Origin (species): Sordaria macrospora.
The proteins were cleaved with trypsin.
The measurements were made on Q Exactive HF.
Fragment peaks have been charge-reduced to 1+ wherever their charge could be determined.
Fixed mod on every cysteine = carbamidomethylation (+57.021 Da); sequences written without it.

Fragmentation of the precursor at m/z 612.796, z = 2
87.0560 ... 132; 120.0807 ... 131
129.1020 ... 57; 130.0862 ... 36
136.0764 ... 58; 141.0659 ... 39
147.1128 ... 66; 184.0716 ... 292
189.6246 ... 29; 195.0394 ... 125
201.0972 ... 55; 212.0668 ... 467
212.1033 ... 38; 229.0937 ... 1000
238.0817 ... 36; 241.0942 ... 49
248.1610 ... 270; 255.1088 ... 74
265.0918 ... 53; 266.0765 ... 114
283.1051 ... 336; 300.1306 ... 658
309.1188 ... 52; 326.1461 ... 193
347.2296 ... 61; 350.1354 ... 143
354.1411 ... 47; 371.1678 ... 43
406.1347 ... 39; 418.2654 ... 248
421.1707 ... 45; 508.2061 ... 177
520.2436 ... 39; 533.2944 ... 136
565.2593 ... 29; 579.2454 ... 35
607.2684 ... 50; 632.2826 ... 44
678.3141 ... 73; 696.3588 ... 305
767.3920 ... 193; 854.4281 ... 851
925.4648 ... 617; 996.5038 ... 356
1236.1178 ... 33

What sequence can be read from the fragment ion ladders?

The precursor is at m/z 612.796, its charge is 2+, and its neutral mass is 1223.577 Da.

y series, read from the C-terminus, beginning at water plus a proton (19.018):
y1 147.1128: +128.0950 = K
y2 248.1610: +101.0482 = T
y3 347.2296: +99.0686 = V
y4 418.2654: +71.0358 = A
y5 533.2944: +115.0290 = D
y6 696.3588: +163.0644 = Y
y7 767.3920: +71.0332 = A
y8 854.4281: +87.0361 = S
y9 925.4648: +71.0367 = A
y10 996.5038: +71.0390 = A
Gap from the last y ion to MH+: 228.08 = a gap (could be M + P, or N + N, in either order)

Series: b; read from: N-terminus; start: a proton (1.007):
b2 229.0937: +228.0864 = a gap (could be M + P, or N + N, in either order)
b3 300.1306: +71.0369 = A
b4 371.1678: +71.0372 = A

The steps fix [228.0864]AASAYDAVTK, where a mass stands for residues that they leave open.

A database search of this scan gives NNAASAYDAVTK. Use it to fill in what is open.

228.0864: NN, 228.086 by calculation
Peptide mass: 1223.578 Da (calculated).

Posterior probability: 99%
Peak labels: 147.1128 (y1); 248.1610 (y2); 347.2296 (y3); 418.2654 (y4); 533.2944 (y5); 696.3588 (y6); 767.3920 (y7); 854.4281 (y8); 925.4648 (y9); 996.5038 (y10); 229.0937 (b2); 300.1306 (b3); 371.1678 (b4); 129.1020 (y1-H2O); 130.0862 (y1-NH3); 212.0668 (b2-NH3); 283.1051 (b3-NH3); 354.1411 (b4-NH3); 87.0560 (a1); 201.0972 (a2); 350.1354 (int(AYD)); 421.1707 (int(AYDA)); 136.0764 (Y immonium)